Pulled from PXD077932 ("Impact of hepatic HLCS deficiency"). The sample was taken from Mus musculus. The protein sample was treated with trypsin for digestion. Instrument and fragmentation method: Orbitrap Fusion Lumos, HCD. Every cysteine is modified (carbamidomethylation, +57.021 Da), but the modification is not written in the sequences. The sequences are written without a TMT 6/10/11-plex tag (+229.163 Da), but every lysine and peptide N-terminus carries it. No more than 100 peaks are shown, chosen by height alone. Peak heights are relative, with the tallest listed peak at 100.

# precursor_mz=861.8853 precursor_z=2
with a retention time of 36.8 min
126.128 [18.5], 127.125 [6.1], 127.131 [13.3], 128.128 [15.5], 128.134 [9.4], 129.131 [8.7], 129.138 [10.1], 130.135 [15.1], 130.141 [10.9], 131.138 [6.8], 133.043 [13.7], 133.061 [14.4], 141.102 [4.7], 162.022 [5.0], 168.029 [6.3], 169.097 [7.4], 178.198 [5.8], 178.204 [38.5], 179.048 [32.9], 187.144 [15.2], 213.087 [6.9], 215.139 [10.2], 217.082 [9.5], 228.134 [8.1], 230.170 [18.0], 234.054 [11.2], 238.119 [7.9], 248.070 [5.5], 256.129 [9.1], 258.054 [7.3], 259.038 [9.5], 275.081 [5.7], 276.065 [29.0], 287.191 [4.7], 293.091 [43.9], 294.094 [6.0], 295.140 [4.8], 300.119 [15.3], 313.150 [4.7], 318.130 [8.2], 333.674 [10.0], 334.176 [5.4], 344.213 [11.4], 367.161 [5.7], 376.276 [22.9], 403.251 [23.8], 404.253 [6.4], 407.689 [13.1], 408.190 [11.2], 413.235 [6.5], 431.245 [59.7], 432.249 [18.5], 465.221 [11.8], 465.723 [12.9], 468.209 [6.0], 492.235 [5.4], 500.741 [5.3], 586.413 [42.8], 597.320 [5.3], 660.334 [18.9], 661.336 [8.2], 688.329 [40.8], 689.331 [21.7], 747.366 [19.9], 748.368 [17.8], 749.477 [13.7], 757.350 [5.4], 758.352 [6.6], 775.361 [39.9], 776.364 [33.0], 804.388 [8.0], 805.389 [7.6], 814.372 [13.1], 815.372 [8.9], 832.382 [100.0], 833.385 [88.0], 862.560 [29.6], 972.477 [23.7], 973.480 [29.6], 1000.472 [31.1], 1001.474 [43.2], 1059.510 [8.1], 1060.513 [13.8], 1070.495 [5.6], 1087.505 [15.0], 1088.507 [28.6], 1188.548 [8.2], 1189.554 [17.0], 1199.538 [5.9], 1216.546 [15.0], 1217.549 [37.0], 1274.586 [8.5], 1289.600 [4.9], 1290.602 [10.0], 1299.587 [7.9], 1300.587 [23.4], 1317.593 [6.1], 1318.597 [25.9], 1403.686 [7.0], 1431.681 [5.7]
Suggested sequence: GGSPCSGPASETLNC
Assignment confidence: firm
PTMs: only the fixed ones
Mass error: +0.5 ppm
Intensity explained: 61%
Precursor neutral mass: 1721.756 Da
Interpreted peaks: 126.128 tag reporter, 127.125 tag reporter, 127.131 tag reporter, 128.128 tag reporter, 128.134 tag reporter, 129.131 tag reporter, 129.138 tag reporter, 130.135 tag reporter, 130.141 tag reporter, 131.138 tag reporter, 133.043 immonium C(cam), 179.048 y1, 230.170 intact tag, 238.119 PAS-H2O internal, 256.129 PAS internal, 275.081 y2-H2O, 276.065 y2-NH3, 287.191 b1, 293.091 y2, 294.094 y2 M+1, 300.119 SET-H2O internal, 313.150 SGPA internal, 318.130 SET internal, 344.213 b2, 403.251 a3, 404.253 a3 M+1, 413.235 b3-H2O, 431.245 b3, 432.249 b3 M+1, 660.334 a5, 661.336 a5 M+1, 688.329 b5, 689.331 b5 M+1, 747.366 a6, 748.368 a6 M+1, 757.350 b6-H2O, 775.361 b6, 776.364 b6 M+1, 804.388 a7, 805.389 a7 M+1, 814.372 b7-H2O, 815.372 b7-H2O M+1, 832.382 b7, 833.385 b7 M+1, 972.477 a9, 1000.472 b9, 1059.510 a10, 1087.505 b10, 1188.548 a11, 1216.546 b11, 1289.600 a12, 1299.587 b12-H2O, 1317.593 b12